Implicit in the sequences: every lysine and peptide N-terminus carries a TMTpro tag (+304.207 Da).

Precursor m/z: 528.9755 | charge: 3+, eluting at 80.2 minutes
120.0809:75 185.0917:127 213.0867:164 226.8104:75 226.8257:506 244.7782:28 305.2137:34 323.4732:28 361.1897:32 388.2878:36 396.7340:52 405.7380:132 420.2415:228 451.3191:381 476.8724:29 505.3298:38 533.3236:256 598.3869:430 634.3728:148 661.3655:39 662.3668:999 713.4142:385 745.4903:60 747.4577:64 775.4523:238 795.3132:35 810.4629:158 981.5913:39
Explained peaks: 451.3191 y1 +K, 598.3869 y2 +F, 713.4142 y3 +D, 810.4629 y4 +P, 405.7380 y4++, 420.2415 b1 +D, 533.3236 b2 +L, 662.3668 b3 +E, 775.4523 b4 +L, 396.7340 y4-H2O++, 505.3298 a2, 634.3728 a3, 747.4577 a4, 185.0917 int. PD-CO, 213.0867 int. PD, 120.0809 imm F, 305.2137 intact tag
Likeliest peptide: DLELPDFK
Conf.: 0.99
Mods: only the fixed ones
Molecular formula: C61[13C]14H119N11[15N]4O21
Theoretical neutral mass: 1583.9056 Da
Precursor mass error: -0.6 ppm
Cleavages seen: 7 of 7
Species: Bdellovibrio bacteriovorus
Precursor neutral mass: 1583.905 Da
Residues the ladder does not order: none

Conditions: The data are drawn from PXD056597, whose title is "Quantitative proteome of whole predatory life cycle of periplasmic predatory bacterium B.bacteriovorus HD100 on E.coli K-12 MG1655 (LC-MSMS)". The sample was obtained from Bdellovibrio bacteriovorus HD100. Sample conditions: strain: HD100 and K-12 MG1655; material: cell pellet; genotype: wild type; medium: Ca/HEPES buffer. The sample was digested using trypsin. Recorded on Orbitrap Fusion Lumos.